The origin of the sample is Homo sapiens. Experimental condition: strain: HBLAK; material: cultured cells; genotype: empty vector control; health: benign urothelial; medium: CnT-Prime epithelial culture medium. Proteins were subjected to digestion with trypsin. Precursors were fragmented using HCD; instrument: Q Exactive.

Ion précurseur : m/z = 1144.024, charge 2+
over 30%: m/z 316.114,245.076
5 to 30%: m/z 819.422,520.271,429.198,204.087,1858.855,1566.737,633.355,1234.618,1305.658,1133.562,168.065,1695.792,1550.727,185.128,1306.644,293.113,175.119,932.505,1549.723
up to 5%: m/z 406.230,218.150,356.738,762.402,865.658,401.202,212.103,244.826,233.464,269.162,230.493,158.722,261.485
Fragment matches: 185.128 internal AI; 218.150 y2; 245.076 b2; 293.113 internal YE; 316.114 b3; 401.202 a4; 406.230 y4; 429.198 b4; 520.271 y5; 633.355 y6; 762.402 y7; 819.422 y8; 932.505 y9; 1133.562 y11; 1234.618 y12; 1305.658 y13; 1549.723 y15-NH3; 1550.727 y15-NH3 isotope; 1566.737 y15; 1695.792 y16; 1858.855 y17
Possible sequences: {"DEAIYEC[+57.0215]TATNSLGEINTSAK": 0.99}
Monoisotopic mass: 2286.0322 Da
Share of listed intensity explained: 83%
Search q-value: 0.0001
Protein: Receptor-type tyrosine-protein phosphatase F (PTPRF, P10586)
Protein's organism: Homo sapiens
Neutral mass: 2286.033 Da
Residues whose order the peaks leave open: D1-E2, C7-T8, N11-S12, T18-S19, A20-K21